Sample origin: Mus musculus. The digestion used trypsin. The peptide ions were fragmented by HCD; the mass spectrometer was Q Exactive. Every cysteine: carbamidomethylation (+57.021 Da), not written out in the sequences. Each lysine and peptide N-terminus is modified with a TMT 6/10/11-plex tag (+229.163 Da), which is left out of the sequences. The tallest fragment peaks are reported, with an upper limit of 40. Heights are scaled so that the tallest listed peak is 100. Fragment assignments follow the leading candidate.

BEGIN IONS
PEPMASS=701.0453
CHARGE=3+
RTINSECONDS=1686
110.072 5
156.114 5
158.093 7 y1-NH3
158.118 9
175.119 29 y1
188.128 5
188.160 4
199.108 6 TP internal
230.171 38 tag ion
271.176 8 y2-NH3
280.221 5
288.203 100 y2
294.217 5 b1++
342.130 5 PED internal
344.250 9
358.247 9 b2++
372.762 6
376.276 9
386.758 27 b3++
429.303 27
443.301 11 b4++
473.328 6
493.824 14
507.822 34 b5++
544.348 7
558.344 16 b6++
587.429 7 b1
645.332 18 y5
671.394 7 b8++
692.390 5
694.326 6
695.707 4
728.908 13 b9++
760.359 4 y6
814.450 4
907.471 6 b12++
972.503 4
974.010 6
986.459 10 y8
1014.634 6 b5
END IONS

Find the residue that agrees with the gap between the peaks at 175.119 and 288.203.
Measured gap 113.084 versus residue mass 113.084: a match to leucine or isoleucine (L/I).

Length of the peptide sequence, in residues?
14 residues in total.

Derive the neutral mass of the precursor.
Using (m/z − 1.00728) × 3, the mass is 2100.114 Da.

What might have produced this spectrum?
KQGIETPEDQNDLR (90%)

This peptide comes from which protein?
Splicing factor 1 (Sf1, Q64213), residues 227 to 240.

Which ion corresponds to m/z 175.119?
It is y1 at m/z 175.119: the last residue (R), charge 1+.